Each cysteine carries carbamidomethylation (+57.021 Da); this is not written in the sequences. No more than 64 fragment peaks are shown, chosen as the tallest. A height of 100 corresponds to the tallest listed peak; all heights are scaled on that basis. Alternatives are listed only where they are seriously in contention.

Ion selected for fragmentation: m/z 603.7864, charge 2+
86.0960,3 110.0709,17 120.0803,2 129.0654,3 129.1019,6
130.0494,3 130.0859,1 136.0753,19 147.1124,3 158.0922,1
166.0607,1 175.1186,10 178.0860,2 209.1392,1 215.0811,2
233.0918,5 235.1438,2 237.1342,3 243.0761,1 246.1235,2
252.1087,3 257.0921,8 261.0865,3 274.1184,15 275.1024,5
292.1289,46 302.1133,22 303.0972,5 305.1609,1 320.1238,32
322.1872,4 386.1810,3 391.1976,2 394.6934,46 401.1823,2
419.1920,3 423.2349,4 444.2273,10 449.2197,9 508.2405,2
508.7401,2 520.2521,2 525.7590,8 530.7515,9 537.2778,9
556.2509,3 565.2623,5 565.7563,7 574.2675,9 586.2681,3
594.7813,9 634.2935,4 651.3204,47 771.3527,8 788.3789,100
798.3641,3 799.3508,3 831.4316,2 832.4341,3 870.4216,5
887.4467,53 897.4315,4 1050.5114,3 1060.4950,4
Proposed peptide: [Acetyl]-NYVHNNTFR - 75%
Observed mass: 1205.558 Da
Fragment matches: 175.1186 y1, 322.1872 y2, 423.2349 y3, 537.2778 y4, 651.3204 y5, 788.3789 y6, 394.6934 y6++, 887.4467 y7, 444.2273 y7++, 1050.5114 y8, 525.7590 y8++, 320.1238 b2, 419.1920 b3, 556.2509 b4, 158.0922 y1-NH3, 305.1609 y2-NH3, 520.2521 y4-NH3, 634.2935 y5-NH3, 771.3527 y6-NH3, 386.1810 y6-NH3++, 870.4216 y7-NH3, 302.1133 b2-H2O, 303.0972 b2-NH3, 401.1823 b3-H2O, 129.0654 a1, 292.1289 a2, 391.1976 a3, 594.7813 p-H2O++, 209.1392 int. VH-CO, 237.1342 int. VH, 252.1087 int. HN, 110.0709 H immonium, 120.0803 F immonium, 136.0753 Y immonium

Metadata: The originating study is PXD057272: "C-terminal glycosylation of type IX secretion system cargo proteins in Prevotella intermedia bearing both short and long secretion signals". Sample: Prevotella intermedia ATCC 25611 = DSM 20706. The study characterises C-terminal glycosylation and signal cleavage of type IX secretion system cargo proteins in Prevotella intermedia, which carry short or long C-terminal signal domains. Membrane and outer membrane vesicle fractions were partially deglycosylated, separated by SDS-PAGE into gel segments and analysed by LC-MS/MS; culture fluid proteins below 10 kDa were analysed to locate cleavage sites. Experimental condition: strain: ATCC 25611; medium: brain-heart infusion and tryptic soy broth with hemin, vitamin K and cysteine; time: 24 h growth. Digest: trypsin. Analysis was carried out on Orbitrap Fusion Lumos.